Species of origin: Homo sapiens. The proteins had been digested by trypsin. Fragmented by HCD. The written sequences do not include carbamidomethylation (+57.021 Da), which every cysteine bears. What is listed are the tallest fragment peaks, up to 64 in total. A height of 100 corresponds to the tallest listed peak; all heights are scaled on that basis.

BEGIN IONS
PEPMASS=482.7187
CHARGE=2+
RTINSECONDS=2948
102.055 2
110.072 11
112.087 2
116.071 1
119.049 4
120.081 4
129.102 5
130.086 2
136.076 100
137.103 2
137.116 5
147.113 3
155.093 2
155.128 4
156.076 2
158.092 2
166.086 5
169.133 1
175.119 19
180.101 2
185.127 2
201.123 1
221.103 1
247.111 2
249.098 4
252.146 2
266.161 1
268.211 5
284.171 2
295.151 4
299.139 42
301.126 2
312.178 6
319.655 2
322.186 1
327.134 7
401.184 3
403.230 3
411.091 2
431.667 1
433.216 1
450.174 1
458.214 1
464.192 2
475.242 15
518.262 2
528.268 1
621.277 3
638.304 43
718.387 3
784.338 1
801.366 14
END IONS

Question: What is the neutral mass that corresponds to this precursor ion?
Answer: 963.423 Da; that is (m/z − 1.00728) times 2.

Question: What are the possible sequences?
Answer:
#1 YYYYHR: confident, 99%

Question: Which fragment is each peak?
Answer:
ion	m/z
immonium H	110.072
immonium R-17	112.087
immonium Y	136.076
y_1-17	158.092
y_1	175.119
y_2-17	295.151
a_2	299.139
y_2	312.178
y_4^2	319.655
b_2	327.134
y_5^2	401.184
y_3-17	458.214
internal-YYH	464.192
y_3	475.242
y_4-17	621.277
y_4	638.304
y_5-17	784.338
y_5	801.366

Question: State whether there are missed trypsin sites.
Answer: No missed cleavages.

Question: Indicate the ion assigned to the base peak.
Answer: You are looking at immonium Y at m/z 136.076, which corresponds to the immonium ion of tyrosine.

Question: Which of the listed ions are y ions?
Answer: y1, y2, y3, y4 and y5.